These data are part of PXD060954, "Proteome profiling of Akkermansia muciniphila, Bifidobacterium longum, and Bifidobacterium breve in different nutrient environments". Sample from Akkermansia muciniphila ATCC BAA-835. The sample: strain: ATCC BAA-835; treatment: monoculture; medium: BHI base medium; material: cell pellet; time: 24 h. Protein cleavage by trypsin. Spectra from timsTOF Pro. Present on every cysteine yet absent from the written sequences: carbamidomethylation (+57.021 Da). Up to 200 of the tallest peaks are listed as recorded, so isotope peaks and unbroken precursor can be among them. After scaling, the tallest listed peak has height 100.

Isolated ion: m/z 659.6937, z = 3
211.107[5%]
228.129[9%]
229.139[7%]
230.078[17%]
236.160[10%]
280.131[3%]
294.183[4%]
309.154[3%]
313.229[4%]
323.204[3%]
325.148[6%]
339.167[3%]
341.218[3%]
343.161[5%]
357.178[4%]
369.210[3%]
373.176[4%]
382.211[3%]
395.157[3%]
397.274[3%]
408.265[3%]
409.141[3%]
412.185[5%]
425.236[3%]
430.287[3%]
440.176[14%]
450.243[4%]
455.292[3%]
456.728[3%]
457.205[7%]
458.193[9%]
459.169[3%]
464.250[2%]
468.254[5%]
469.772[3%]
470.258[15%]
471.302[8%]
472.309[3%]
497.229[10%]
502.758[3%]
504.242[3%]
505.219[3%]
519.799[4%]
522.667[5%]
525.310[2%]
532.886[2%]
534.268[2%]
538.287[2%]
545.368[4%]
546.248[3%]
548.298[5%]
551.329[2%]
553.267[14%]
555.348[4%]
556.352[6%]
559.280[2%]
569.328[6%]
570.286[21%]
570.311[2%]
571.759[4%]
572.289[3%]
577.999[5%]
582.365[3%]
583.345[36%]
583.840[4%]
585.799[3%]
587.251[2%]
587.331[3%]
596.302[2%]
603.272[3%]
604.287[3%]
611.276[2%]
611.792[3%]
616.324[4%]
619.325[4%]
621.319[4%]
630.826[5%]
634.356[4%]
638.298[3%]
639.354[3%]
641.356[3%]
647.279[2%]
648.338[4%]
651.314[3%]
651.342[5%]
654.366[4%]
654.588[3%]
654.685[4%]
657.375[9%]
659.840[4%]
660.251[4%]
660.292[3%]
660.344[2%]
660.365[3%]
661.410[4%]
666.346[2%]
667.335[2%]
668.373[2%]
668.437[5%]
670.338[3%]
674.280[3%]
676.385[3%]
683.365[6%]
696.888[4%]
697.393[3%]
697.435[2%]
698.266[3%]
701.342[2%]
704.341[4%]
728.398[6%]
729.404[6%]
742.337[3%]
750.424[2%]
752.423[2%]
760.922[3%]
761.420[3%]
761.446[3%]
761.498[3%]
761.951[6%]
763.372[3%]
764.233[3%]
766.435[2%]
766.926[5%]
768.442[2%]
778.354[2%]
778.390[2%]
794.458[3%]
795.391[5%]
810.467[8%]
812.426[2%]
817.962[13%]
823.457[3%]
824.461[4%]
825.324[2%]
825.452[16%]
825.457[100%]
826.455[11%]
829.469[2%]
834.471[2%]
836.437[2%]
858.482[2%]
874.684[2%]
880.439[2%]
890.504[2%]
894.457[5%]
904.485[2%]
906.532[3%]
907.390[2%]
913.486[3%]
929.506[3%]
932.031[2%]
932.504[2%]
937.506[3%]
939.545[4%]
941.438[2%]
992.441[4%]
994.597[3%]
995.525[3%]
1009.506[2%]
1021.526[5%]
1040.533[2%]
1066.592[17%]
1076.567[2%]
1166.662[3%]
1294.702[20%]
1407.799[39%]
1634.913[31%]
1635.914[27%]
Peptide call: DNLNLIEVQIPAADPAKR
Assignment confidence: very high
Also possible: none
Formula: C86H145N25O28
Matched intensity: 50%
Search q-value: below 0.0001
Precursor neutral mass: 1976.059 Da
Residues the ladder does not order: D1-N2, A13-D14, P15-R18
Interpreted peaks: 230.078: b2+ | 236.160: y4++ | 325.148: b3-H2O+ | 339.167: EVQ-H2O internal | 341.218: LNL internal | 343.161: b3+ | 357.178: EVQ internal | 440.176: b4-NH3+ | 457.205: b4+ | 469.772: y9++ | 470.258: NLIE internal | 471.302: y4+ | 472.309: y4+ isotope | 553.267: b5-NH3+ | 570.286: b5+ | 583.345: y11++ | 639.354: y6-H2O+ | 657.375: y6+ | 666.346: b6-NH3+ | 683.365: b6+ | 728.398: y7+ | 752.423: y14-NH3++ | 795.391: b7-NH3+ | 812.426: b7+ | 817.962: y15++ | 825.457: y8+ | 826.455: y8+ isotope | 894.457: b8-NH3+ | 1021.526: b9-H2O+ | 1066.592: y10+ | 1294.702: y12+ | 1407.799: y13+ | 1634.913: y15+ | 1635.914: y15+ isotope